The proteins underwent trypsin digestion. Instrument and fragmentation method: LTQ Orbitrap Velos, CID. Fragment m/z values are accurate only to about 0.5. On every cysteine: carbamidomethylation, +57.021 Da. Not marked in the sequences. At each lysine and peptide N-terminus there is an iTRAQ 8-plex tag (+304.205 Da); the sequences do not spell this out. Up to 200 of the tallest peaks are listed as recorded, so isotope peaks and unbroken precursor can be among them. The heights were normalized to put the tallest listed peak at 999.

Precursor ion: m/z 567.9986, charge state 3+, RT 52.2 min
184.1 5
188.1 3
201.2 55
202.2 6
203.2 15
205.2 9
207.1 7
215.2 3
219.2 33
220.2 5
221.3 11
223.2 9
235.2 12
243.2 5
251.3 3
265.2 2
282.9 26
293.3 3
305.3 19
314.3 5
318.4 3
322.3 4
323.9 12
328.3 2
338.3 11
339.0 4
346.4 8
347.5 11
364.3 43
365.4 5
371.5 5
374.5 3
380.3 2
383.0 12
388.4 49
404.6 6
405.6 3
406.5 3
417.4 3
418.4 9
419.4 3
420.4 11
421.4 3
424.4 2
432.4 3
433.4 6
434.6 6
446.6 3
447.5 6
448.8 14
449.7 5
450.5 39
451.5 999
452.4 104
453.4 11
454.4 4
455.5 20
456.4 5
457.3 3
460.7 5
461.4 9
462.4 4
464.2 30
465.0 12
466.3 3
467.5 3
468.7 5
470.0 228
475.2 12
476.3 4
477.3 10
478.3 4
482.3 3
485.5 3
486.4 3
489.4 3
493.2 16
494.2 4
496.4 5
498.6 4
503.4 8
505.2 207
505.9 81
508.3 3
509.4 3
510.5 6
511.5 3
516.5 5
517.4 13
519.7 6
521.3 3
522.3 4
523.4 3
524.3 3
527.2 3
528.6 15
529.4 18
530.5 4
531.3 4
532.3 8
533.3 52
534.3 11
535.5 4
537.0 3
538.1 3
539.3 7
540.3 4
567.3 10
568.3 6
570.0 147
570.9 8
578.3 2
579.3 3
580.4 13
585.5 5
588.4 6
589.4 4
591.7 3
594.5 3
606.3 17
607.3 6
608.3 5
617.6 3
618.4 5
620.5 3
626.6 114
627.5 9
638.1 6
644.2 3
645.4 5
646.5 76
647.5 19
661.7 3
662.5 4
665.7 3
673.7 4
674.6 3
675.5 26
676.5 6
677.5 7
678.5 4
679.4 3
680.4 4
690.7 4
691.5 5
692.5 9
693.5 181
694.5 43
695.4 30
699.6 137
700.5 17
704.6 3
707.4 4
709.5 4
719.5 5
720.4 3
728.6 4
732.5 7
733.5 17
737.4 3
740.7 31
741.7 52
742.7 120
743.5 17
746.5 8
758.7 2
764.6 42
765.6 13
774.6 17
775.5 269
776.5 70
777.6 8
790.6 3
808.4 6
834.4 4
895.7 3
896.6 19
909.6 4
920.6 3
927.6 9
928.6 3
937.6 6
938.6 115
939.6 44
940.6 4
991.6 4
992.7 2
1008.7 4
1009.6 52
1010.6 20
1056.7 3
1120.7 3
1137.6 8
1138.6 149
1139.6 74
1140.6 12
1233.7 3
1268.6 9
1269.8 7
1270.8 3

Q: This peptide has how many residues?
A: A total of 9 residues.

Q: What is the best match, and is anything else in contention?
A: DIIEYAELK 99%

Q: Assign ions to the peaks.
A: {"282.9": "y2(2+)", "388.4": "b4(2+)", "451.5": "y1", "452.4": "y1 13C", "455.5": "y5-H2O(2+)", "464.2": "y5(2+)", "470.0": "b5(2+)", "505.2": "b6(2+)", "533.3": "b2", "534.3": "b2 13C", "626.6": "b8(2+)", "646.5": "b3", "647.5": "b3 13C", "675.5": "y3-H2O", "676.5": "y3-H2O 13C", "693.5": "y3", "694.5": "y3 13C", "764.6": "y4", "765.6": "y4 13C", "775.5": "b4", "776.5": "b4 13C", "938.6": "b5", "939.6": "b5 13C", "1009.6": "b6", "1010.6": "b6 13C", "1138.6": "b7", "1139.6": "b7 13C"}

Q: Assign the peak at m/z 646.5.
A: Ion: b3. m/z: 646.5. Corresponds to the first 3 residues (DII), charge 1+.

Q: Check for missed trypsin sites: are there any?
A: It has none.

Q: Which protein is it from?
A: Cytoplasmic FMR1-interacting protein (Cyfip2, A0A0G2JT63, Rattus norvegicus), residues 1006 to 1014.